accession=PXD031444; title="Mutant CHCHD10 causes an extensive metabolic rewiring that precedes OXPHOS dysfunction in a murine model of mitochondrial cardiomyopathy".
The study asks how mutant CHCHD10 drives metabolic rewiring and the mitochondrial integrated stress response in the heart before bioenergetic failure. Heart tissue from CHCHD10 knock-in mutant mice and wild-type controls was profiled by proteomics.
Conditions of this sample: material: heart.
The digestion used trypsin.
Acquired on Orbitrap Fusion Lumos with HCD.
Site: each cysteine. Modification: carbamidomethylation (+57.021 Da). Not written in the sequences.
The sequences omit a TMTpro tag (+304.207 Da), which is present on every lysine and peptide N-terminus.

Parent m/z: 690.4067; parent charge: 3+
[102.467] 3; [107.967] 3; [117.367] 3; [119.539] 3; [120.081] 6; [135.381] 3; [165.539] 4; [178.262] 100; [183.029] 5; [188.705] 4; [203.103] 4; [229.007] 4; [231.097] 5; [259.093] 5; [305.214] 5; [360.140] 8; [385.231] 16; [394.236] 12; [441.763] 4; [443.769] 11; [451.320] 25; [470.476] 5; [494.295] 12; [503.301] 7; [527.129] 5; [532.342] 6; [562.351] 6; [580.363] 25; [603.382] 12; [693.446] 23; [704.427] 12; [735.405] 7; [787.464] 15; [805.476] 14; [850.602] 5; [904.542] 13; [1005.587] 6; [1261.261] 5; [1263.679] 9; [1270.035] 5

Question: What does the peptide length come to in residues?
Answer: It contains 13 residues.

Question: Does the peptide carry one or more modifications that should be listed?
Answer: No reportable modification.

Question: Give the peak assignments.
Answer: 305.21 -> tag ion; 360.14 -> internal TEE; 451.32 -> y1; 532.34 -> b2; 562.35 -> y2-H2O; 580.36 -> y2; 603.38 -> b3; 693.45 -> y3; 704.43 -> b4; 787.46 -> b5-H2O; 805.48 -> b5; 904.54 -> b6; 1005.59 -> b7; 1263.68 -> b9

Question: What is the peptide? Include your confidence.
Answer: NLATTVTEEILEK 99%